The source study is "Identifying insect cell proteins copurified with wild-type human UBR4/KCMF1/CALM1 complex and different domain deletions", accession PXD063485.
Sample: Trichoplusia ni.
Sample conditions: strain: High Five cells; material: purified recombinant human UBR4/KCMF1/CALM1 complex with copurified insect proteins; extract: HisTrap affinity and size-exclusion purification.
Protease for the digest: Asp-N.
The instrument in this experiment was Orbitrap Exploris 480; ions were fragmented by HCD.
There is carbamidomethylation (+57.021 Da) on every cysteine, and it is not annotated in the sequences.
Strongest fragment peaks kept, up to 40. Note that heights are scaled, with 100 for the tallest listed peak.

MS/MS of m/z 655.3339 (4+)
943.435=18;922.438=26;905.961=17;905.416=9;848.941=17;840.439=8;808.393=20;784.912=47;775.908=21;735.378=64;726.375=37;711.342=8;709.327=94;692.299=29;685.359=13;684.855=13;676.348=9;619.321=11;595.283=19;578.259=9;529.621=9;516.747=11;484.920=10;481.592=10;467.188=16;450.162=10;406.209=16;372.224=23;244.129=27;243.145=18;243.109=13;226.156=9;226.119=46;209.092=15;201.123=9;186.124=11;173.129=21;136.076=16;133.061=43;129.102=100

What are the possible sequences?
DKKPEEDTPKSITVQNVNKYGNN
Probability: 99%

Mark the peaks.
[(133.061, "y1+"), (136.076, "Y immonium"), (173.129, "int. SI-CO"), (201.123, "int. SI"), (226.119, "b2-H2O+"), (226.156, "int. KP"), (243.109, "int. QN"), (243.145, "int. NK"), (244.129, "b2+"), (372.224, "b3+"), (406.209, "int. NKY"), (450.162, "y4-NH3+"), (467.188, "y4+"), (578.259, "y5-NH3+"), (595.283, "y5+"), (684.855, "b12++"), (685.359, "b12++ 13C"), (692.299, "y6-NH3+"), (709.327, "y6+"), (726.375, "b13-H2O++"), (735.378, "b13++"), (775.908, "b14-H2O++"), (784.912, "b14++"), (808.393, "y7+"), (848.941, "b15++"), (905.416, "y8-NH3+"), (905.961, "b16++"), (922.438, "y8+"), (943.435, "b8+")]

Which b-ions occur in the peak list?
b2, b3, b8, b12, b13, b14, b15 and b16.

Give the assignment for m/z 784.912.
At m/z 784.912 the ion is b14++, which denotes the first 14 residues (DKKPEEDTPKSITV), charge 2+.